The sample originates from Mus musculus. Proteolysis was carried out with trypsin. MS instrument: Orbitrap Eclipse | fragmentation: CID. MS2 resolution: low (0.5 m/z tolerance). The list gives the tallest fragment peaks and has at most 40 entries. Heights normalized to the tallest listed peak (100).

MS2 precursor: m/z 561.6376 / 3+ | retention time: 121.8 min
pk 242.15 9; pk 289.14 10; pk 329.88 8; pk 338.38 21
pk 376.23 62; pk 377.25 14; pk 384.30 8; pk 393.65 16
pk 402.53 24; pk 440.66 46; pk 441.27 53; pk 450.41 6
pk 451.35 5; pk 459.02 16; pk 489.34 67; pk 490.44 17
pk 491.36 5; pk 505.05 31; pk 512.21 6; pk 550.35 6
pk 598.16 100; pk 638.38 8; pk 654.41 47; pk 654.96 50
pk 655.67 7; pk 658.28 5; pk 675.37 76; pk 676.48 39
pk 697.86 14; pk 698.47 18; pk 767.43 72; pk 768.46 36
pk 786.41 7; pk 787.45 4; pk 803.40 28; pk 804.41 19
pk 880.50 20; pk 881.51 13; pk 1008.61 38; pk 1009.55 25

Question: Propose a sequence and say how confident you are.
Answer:
  (+304.21)-WFEIQWISNR (secure)

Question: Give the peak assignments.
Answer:
y2 289.14
y3 376.23
y4 489.34
y5 675.37
y5++ 338.38
y6 803.40
y6++ 402.53
y7++ 459.02
b1 491.36
b2 638.38
b3 767.43
b3++ 384.30
b4 880.50
b5 1008.61
b5++ 505.05
b6++ 598.16
b7++ 654.41
b8++ 697.86
y5-NH3 658.28
y6-NH3 786.41
y3 M+1 377.25
y4 M+1 490.44
y5 M+1 676.48
b3 M+1 768.46
y6-NH3 M+1 787.45
b4 M+1 881.51
b5 M+1 1009.55

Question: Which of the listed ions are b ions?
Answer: b1, b2, b3, b4, b5, b6, b7 and b8.